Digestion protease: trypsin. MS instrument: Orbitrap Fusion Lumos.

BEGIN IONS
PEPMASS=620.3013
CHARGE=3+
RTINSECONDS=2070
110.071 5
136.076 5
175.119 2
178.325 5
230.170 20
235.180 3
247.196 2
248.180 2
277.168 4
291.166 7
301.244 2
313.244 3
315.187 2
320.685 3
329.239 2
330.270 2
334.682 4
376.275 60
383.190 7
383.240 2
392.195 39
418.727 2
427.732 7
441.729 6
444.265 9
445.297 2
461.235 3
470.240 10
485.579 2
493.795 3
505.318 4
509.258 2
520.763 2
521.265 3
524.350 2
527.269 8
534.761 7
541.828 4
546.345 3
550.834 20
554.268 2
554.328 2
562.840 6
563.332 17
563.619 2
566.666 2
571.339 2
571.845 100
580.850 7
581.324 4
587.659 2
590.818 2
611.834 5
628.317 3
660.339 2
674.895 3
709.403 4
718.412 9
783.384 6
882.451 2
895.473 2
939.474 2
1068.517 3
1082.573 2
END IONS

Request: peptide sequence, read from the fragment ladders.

Converting the precursor at m/z 620.3013 (3+) to neutral mass gives 1857.882 Da.

y ladder (C-terminus first), start = water + proton (19.018):
y1 376.275: +357.257 = K(+229.16)
y2 527.269: +150.994 = C(+47.98)
y3 628.317: +101.048 = T
The whole peptide (MH+) lies 1230.57 above the last y ion, matching a stretch that the mass alone does not identify

Series: b; read from: N-terminus; start: a proton (1.007):
b1 329.239: +328.232 = V with the terminal +229.16
b2 444.265: +115.026 = D
b3 581.324: +137.059 = H
b5 783.384: +202.060 = possibly A + M, or D + S
b6 882.451: +99.067 = V
b7 939.474: +57.023 = G
b8 1068.517: +129.043 = E

Given the precursor mass, the b ion at 1068.517 and the y ion at 628.317 break bonds that are 163.06 apart: Y

These singly charged ions give only part of the sequence: [TMT6plex]-VDH<202.060>VGEYTC[Trioxidation]K[TMT6plex].

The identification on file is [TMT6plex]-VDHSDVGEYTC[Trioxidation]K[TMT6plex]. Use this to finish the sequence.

202.060: SD, 202.059 by calculation
Whole peptide: calculated 1857.882 Da, measured 1857.882.

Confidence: 90%
Interpreted peaks: y1 at 376.275, y2 at 527.269, y3 at 628.317, b1 at 329.239, b2 at 444.265, b3 at 581.324, b3++ at 291.166, b4++ at 334.682, b5 at 783.384, b5++ at 392.195, b6 at 882.451, b6++ at 441.729, b7 at 939.474, b7++ at 470.240, b8 at 1068.517, b8++ at 534.761, y2-H2O at 509.258, b5-H2O++ at 383.190, b7-H2O++ at 461.235, a1 at 301.244, imm. H at 110.071, imm. Y at 136.076, tag ion at 230.170